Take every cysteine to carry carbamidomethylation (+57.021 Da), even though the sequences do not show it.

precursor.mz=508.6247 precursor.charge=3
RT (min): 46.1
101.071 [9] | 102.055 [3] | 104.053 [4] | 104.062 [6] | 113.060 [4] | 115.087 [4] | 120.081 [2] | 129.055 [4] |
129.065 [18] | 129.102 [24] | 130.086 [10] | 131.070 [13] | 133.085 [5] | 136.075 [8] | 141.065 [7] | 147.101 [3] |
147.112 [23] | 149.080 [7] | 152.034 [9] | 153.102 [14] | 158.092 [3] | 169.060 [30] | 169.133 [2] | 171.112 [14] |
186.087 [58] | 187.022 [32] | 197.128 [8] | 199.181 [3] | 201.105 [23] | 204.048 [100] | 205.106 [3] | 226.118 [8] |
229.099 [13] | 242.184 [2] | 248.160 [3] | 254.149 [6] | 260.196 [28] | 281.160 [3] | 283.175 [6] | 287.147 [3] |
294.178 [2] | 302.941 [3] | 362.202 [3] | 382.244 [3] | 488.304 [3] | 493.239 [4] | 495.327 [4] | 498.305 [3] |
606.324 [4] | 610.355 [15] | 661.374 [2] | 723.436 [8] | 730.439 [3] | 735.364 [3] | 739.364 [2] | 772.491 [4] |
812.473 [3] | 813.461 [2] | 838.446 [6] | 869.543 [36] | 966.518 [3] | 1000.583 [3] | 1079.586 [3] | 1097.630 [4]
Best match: GQIGAPMPGKVIDIK [99%]
Elemental formula: C68H118N18O19S
Mass error: -1.2 ppm
Matched intensity: 43%
Cleavages seen: 8 of 14
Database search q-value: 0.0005
Protein match: Pyruvate carboxylase, mitochondrial (PC, P11498)
Protein positions: 1110-1124
Ions assigned: 147.112 is y1, 260.196 is y2, 488.304 is y4, 772.491 is y7, 869.543 is y8, 1000.583 is y9, 1097.630 is y10, 186.087 is b2, 129.102 is y1-H2O, 130.086 is y1-NH3, 242.184 is y2-H2O, 661.374 is y13-NH3^2+, 169.060 is b2-NH3, 281.160 is b3-H2O, 158.092 is a2, 226.118 is internal GAP, 283.175 is internal PGK, 382.244 is internal PGKV, 495.327 is internal PGKVI, 610.355 is internal PGKVID, 101.071 is immonium Q, 104.053 is immonium M

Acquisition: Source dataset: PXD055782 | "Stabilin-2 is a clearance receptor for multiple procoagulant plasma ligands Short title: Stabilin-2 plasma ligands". The sample derives from Homo sapiens. Sample conditions: material: cultured cells incubated with human plasma; treatment: human plasma and biotin (TurboID proximity labeling); extract: streptavidin pull-down of biotinylated proteins. Proteins were digested with trypsin. Fragment spectra were generated by HCD and measured on Q Exactive.